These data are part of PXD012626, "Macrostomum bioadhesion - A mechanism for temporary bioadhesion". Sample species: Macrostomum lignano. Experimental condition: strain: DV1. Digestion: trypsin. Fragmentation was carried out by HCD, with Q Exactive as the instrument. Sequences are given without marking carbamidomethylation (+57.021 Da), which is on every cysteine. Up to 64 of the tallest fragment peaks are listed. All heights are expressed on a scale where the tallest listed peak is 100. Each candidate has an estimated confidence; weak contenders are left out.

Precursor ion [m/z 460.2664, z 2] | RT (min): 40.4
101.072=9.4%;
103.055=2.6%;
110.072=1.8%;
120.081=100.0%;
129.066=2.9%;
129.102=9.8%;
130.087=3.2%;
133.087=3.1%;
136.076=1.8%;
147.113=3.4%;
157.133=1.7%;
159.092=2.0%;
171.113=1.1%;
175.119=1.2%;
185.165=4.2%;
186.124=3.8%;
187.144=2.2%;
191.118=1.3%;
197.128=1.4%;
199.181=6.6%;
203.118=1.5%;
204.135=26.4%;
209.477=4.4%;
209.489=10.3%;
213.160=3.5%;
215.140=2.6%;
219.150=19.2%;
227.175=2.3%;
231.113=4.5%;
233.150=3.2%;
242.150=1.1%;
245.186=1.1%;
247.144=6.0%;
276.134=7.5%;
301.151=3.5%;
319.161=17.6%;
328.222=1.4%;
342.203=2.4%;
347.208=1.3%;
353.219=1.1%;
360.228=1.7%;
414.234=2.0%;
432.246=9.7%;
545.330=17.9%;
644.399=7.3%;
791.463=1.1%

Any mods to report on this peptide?
No modification to report.

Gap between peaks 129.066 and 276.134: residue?
Subtraction gives 147.068, which matches the residue mass of phenylalanine (F) (147.068).

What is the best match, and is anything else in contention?
GAFVLLDGK
Confidence: very high

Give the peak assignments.
- 101.072: a_2
- 120.081: F immonium
- 129.066: b_2
- 129.102: y_1-18
- 130.087: y_1-17
- 147.113: y_1
- 185.165: int(VL-28)
- 186.124: y_2-18
- 199.181: int(LL-28)
- 204.135: y_2
- 213.160: int(VL)
- 219.150: int(FV-28)
- 227.175: int(LL)
- 247.144: int(FV)
- 276.134: b_3
- 301.151: y_3-18
- 319.161: y_3
- 342.203: int(LLD)
- 360.228: int(FVL)
- 414.234: y_4-18
- 432.246: y_4
- 545.330: y_5
- 644.399: y_6
- 791.463: y_7

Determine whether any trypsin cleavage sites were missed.
Zero missed sites.